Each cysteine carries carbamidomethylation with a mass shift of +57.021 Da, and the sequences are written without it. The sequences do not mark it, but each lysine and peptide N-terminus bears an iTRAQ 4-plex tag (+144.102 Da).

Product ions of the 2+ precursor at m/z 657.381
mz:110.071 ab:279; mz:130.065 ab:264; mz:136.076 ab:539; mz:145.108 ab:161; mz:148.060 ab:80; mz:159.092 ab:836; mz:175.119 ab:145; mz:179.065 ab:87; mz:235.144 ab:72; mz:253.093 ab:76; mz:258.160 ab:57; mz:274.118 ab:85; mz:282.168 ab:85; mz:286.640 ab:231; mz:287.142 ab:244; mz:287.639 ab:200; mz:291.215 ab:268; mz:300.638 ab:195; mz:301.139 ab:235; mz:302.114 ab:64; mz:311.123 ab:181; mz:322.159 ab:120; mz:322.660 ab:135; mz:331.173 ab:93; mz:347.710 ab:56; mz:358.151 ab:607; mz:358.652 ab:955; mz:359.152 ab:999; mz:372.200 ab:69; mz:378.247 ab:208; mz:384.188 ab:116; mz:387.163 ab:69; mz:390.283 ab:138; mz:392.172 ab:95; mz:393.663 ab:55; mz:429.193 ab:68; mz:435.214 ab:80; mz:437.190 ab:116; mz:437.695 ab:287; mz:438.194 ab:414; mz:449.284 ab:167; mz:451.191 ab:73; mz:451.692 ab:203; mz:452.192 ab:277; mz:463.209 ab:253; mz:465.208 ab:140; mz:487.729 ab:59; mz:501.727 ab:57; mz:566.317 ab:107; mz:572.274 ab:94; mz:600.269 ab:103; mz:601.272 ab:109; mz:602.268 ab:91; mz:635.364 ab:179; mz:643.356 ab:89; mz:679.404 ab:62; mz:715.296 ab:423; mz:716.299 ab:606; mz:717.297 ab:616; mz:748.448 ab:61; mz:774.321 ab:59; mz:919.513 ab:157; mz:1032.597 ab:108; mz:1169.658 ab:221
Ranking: {"HLGNLWASK": "almost certain"}
Mods: only the fixed ones | Elemental formula: C55[13C]6H96N16[15N]2O14 | Theoretical neutral mass: 1312.7495 Da | Intensity explained: 20% | Cleavages seen: 7 of 8 | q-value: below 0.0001 | Protein: Cilia- and flagella-associated protein 276 (Cfap276, Q9DAD0)
Peaks accounted for:
imm H	110.07
cleaved tag	145.11
imm W	159.09
b1	282.17
y1	291.22
y2	378.25
y3	449.28
b4	566.32
y4	635.36
b5	679.40
y5	748.45
y7	919.51
y8	1032.60

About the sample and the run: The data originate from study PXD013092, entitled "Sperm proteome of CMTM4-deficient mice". Origin (species): Mus musculus. Cleaved with trypsin. Instrument used: Q Exactive.